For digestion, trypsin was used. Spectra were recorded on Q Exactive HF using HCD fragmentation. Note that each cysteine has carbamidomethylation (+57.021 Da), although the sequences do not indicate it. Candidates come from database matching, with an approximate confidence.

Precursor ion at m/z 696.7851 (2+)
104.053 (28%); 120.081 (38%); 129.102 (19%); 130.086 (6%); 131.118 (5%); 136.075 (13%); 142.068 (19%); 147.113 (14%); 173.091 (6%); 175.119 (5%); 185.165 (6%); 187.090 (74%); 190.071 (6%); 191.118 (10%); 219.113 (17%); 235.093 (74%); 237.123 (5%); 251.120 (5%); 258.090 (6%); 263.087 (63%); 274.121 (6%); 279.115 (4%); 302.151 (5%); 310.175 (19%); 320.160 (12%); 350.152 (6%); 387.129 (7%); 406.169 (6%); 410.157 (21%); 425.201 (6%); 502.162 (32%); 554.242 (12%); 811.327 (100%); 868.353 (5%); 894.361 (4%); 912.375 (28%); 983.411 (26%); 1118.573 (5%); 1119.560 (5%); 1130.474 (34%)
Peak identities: y1+ 147.11, y2+ 310.18, y3+ 425.20, y4+ 554.24, y6+ 811.33, y6++ 406.17, y7+ 912.38, y8+ 983.41, y9+ 1130.47, b2+ 263.09, b3+ 410.16, y1-H2O+ 129.10, y1-NH3+ 130.09, y7-H2O+ 894.36, a2+ 235.09, int AT 173.09, int FA-CO 191.12, int FA 219.11, int MF-CO 251.12, int PC 258.09, int MF 279.12, int FAT-H2O 302.15, int FAT 320.16, int MFA 350.15, int PCE 387.13, int PCED 502.16, Imm-M 104.05, Imm-F 120.08, Imm-Y 136.08
Matches:
* MMFATPCEDYK (0.99)
Modified residues: only the fixed ones
Chemical formula: C60H89N13O19S3
Calculated mass: 1391.5560 Da
Mass error: -0.2 ppm
Intensity explained: 81%
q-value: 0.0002
Residues the ladder does not order: P6-C7